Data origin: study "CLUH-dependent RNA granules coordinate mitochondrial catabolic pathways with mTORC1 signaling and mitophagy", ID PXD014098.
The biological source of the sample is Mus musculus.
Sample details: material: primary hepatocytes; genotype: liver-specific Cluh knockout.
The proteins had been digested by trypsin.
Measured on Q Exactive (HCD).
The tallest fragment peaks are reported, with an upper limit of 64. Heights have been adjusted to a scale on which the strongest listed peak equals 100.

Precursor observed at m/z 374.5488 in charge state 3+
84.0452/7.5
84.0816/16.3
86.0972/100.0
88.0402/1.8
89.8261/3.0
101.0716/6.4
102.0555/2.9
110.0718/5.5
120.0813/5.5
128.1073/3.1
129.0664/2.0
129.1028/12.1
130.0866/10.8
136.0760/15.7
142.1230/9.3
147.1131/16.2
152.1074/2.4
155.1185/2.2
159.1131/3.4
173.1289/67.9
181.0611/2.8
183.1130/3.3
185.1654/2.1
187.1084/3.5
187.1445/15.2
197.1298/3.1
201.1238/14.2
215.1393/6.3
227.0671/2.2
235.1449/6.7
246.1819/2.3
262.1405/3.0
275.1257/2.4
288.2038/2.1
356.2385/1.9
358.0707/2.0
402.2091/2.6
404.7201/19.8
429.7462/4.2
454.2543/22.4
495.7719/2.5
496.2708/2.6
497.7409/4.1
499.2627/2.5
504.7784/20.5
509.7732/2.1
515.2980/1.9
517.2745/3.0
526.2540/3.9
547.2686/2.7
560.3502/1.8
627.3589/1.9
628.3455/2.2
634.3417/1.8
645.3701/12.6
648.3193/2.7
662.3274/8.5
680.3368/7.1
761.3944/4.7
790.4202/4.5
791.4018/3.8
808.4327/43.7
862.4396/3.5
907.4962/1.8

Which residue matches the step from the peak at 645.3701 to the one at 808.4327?
Difference 163.0626, in line with tyrosine (Y) (residue mass 163.0633).

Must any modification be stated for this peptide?
The answer is no.

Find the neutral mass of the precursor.
Take the m/z, subtract 1.00728, multiply what remains by 3, and you get 1120.625 Da.

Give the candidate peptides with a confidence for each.
ITVYNRLDK
Confidence: 99%
Also possible: none

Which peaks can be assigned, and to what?
| m/z | ion |
|---|---|
| 147.1131 | y1+ +K |
| 262.1405 | y2+ +D |
| 645.3701 | y5+ +NRL |
| 808.4327 | y6+ +Y |
| 404.7201 | y6++ |
| 907.4962 | y7+ +V |
| 454.2543 | y7++ |
| 504.7784 | y8++ +T |
| 215.1393 | b2+ +IT |
| 129.1028 | y1-H2O+ |
| 130.0866 | y1-NH3+ |
| 627.3589 | y5-H2O+ |
| 628.3455 | y5-NH3+ |
| 790.4202 | y6-H2O+ |
| 791.4018 | y6-NH3+ |
| 495.7719 | y8-H2O++ |
| 197.1298 | b2-H2O+ |
| 187.1445 | a2+ |
| 173.1289 | int(TV-CO) |
| 183.1130 | int(TV-H2O) |
| 201.1238 | int(TV) |
| 499.2627 | int(NRLD) |
| 84.0816 | Imm-K-NH3 |
| 86.0972 | Imm-L/I |
| 88.0402 | Imm-D |
| 136.0760 | Imm-Y |
| 496.2708 | y8-H2O++ iso1 |